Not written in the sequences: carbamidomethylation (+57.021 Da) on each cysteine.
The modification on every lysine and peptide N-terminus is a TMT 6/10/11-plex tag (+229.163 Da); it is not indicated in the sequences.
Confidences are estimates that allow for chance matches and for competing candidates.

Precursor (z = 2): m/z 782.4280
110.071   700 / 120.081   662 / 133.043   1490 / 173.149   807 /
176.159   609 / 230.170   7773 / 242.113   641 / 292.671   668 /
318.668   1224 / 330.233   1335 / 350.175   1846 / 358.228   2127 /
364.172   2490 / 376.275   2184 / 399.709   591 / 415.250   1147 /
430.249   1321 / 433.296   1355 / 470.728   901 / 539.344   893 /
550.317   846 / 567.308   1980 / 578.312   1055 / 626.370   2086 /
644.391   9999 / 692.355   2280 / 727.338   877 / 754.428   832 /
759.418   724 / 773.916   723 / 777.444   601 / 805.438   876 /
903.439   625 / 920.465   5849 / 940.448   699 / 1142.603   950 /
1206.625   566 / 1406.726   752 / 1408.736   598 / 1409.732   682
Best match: QGYNLDPNGK [99%]
Chemical formula: C63[13C]8H112N16[15N]2O21 | Calculated monoisotopic mass: 1562.8459 Da | Explained intensity: 62% | Backbone bonds with an ion: 8 of 9 | Protein's organism: Mus musculus | Observed mass: 1562.841 Da
Peaks accounted for:
110.071   700 "?" / 120.081   662 "?" / 133.043   1490 "?" / 173.149   807 "?" /
176.159   609 "?" / 230.170   7773 "whole tag" / 242.113   641 "?" / 292.671   668 "?" /
318.668   1224 "?" / 330.233   1335 "a1" / 350.175   1846 "?" / 358.228   2127 "b1" /
364.172   2490 "?" / 376.275   2184 "y1" / 399.709   591 "?" / 415.250   1147 "b2" /
430.249   1321 "?" / 433.296   1355 "y2" / 470.728   901 "?" / 539.344   893 "?" /
550.317   846 "a3" / 567.308   1980 "?" / 578.312   1055 "b3" / 626.370   2086 "?" /
644.391   9999 "y4" / 692.355   2280 "b4" / 727.338   877 "?" / 754.428   832 "?" /
759.418   724 "y5" / 773.916   723 "parent-NH3 2+" / 777.444   601 "a5" / 805.438   876 "b5" /
903.439   625 "b6-NH3" / 920.465   5849 "b6" / 940.448   699 "?" / 1142.603   950 "?" /
1206.625   566 "y9" / 1406.726   752 "?" / 1408.736   598 "?" / 1409.732   682 "?"

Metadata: Sampled organism(s): Mus musculus. Experimental condition: material: primary lung fibroblasts; tmt channels: control, hypoosmotic, hyperosmotic, low temperature, high temperature (duplicates) mixed in one run. The digestion used trypsin. Instrument = Q Exactive; fragmentation = HCD.